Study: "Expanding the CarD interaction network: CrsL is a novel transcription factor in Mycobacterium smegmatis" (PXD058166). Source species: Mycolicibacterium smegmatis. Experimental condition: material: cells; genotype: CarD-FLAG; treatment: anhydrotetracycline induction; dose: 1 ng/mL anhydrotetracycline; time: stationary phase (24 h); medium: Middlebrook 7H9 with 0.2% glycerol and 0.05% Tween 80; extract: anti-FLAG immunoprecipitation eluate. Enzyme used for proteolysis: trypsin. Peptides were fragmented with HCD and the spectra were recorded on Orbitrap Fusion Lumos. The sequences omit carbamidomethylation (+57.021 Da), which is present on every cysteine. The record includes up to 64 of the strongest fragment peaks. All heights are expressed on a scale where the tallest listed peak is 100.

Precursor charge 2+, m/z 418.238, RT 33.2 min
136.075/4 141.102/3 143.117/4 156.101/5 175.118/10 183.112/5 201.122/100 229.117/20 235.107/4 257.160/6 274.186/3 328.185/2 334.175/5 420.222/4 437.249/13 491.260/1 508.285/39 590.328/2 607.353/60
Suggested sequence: DIVAYVR
Estimated confidence: 0.95
Calculated monoisotopic mass: 834.4600 Da | Explained intensity: 94% | Cleavages seen: 5 of 6 | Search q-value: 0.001 | Precursor neutral mass: 834.461 Da | Order taken from the database: D1-I2
Identified fragments:
136.075  Y immonium
175.118  y1
201.122  a2
229.117  b2
235.107  int AY
257.160  y2-17
274.186  y2
328.185  b3
334.175  int VAY
420.222  y3-17
437.249  y3
491.260  y4-17
508.285  y4
590.328  y5-17
607.353  y5